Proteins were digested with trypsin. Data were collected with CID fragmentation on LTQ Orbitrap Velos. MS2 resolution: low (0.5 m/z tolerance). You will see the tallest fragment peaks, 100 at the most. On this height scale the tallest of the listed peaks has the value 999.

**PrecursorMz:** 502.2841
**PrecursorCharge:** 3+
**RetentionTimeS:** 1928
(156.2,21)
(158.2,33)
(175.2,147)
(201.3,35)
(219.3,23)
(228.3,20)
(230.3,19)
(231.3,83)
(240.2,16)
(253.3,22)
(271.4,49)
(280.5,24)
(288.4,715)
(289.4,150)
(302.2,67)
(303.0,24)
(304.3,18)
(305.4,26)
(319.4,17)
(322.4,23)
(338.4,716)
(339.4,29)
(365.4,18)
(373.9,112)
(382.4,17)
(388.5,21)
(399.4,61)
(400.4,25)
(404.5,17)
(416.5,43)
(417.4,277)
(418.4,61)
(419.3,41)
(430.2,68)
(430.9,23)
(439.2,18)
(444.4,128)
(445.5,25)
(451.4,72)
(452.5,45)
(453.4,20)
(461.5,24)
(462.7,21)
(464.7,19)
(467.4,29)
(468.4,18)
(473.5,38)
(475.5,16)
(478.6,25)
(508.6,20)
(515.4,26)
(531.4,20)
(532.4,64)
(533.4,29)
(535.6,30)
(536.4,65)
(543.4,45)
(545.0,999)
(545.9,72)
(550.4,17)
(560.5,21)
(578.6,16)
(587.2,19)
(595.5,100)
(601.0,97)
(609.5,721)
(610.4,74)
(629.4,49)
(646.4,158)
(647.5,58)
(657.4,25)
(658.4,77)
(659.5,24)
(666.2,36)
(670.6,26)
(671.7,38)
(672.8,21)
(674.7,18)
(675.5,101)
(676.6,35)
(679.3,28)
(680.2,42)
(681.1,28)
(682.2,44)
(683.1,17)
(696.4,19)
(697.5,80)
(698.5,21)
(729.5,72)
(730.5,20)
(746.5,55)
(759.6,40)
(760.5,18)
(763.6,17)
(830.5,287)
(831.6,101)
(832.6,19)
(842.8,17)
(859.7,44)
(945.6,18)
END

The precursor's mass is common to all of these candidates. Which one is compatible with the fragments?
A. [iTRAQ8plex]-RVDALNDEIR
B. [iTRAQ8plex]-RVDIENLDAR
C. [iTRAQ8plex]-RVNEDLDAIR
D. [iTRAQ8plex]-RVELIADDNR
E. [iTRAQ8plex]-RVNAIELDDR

Option A. The number of matched b and y ions is 22 for A, 11 for B, 14 for C, 10 for D and 15 for E.

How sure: 0.99
Peak annotations: 175.2 y1, 231.3 b1^2, 288.4 y2, 338.4 b3^2, 373.9 b4^2, 417.4 y3, 418.4 y3 M+1, 461.5 b1, 473.5 y8^2, 532.4 y4, 533.4 y4 M+1, 543.4 b2-17, 545.0 b7^2, 560.5 b2, 609.5 b8^2, 646.4 y5, 658.4 b3-17, 659.5 b3-17 M+1, 675.5 b3, 676.6 b3 M+1, 729.5 b4-17, 730.5 b4-17 M+1, 746.5 b4, 830.5 y7, 831.6 y7 M+1, 859.7 b5